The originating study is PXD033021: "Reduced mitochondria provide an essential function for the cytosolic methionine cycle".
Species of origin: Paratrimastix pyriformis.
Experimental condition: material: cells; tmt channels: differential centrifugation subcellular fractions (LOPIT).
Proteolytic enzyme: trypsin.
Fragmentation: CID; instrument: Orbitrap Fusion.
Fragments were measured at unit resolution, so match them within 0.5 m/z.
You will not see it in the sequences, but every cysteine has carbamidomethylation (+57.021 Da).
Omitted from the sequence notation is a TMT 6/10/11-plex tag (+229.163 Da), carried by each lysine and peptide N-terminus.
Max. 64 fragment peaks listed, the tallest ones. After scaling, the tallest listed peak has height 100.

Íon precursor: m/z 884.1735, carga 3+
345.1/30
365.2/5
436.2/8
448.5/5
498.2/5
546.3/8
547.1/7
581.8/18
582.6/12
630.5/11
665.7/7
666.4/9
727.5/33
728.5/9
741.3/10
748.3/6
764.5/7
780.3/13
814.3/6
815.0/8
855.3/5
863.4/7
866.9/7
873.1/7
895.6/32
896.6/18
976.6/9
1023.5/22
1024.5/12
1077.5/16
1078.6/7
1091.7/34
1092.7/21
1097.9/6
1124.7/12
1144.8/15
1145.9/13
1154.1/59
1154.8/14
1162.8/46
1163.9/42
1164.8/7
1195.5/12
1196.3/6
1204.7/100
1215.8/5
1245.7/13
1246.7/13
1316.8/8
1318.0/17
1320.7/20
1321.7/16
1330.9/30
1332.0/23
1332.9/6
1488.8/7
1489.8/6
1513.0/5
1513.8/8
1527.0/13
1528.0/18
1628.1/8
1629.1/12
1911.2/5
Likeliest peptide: LTLGLPAPVAPAPVTPANPDAITPQ
P(correct): 0.90
Modified residues: only the fixed ones
Molecular formula: C119[13C]4H201N28[15N]O35
Cleavages seen: 11 of 24
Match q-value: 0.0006
Protein's organism: Paratrimastix pyriformis
Peptide ends: one end was not made by the enzyme
Stretches of unproven order: L1-L5, P6-A7, P8-V9, P13-V14, P16-A17, P19-I22, T23-Q25
Explained peaks:
y3: 345.1
b7++: 448.5
b11++: 630.5
b5: 727.5
b5 isotope: 728.5
y7: 741.3
y8: 855.3
b7: 895.6
b7 isotope: 896.6
y10: 1023.5
y10 isotope: 1024.5
b9: 1091.7
b9 isotope: 1092.7
y11: 1124.7
b10-H2O or b22-H2O++: 1144.8
b22++: 1154.1
b10: 1162.8
b10 isotope: 1163.9
b23-H2O++: 1195.5
y13: 1320.7
y13 isotope: 1321.7
b12: 1330.9
b12 isotope: 1332.0
y15: 1488.8
y15 isotope: 1489.8
b14: 1527.0
b15: 1628.1